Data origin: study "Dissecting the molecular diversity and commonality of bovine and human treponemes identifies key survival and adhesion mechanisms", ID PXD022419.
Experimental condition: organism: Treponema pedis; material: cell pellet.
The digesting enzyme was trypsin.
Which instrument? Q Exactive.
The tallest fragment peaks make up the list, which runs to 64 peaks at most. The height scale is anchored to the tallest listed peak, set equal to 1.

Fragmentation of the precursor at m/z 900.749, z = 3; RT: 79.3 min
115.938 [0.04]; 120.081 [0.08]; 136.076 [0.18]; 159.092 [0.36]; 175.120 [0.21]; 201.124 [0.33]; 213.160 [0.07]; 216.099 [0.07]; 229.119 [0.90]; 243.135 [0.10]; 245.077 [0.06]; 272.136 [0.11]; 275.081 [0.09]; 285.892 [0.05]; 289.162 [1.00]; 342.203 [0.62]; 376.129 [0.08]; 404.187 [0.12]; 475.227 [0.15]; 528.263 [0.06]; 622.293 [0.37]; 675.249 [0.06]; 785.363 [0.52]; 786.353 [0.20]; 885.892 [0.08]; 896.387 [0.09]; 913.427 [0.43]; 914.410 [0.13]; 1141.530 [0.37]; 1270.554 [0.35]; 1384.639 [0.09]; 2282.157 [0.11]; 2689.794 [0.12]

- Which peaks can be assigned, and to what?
  175.120 -> y1 +R, 289.162 -> y2 +N, 404.187 -> y3 +D, 475.227 -> y4 +A, 622.293 -> y5 +F, 785.363 -> y6 +Y, 913.427 -> y7 +Q, 1141.530 -> y9 +DI, 229.119 -> b2 +VE, 342.203 -> b3 +L, 272.136 -> y2-NH3, 896.387 -> y7-NH3, 201.124 -> a2, 213.160 -> internal-LV, 216.099 -> internal-NT, 243.135 -> internal-EL, 245.077 -> internal-DE, 275.081 -> internal-C(+57.02)N, 376.129 -> internal-C(+57.02)NT, 120.081 -> immonium F, 136.076 -> immonium Y, 159.092 -> immonium W

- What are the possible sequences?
  - VELVADEWC(+57.02)NTLEDIQYFADNR: confident

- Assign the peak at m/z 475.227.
  For m/z 475.227, the assignment is y4: the last 4 residues (ADNR), charge 1+.

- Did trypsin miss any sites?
  No, none.

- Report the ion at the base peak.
  Ion: y2. m/z: 289.162. Corresponds to the last 2 residues (NR), charge 1+.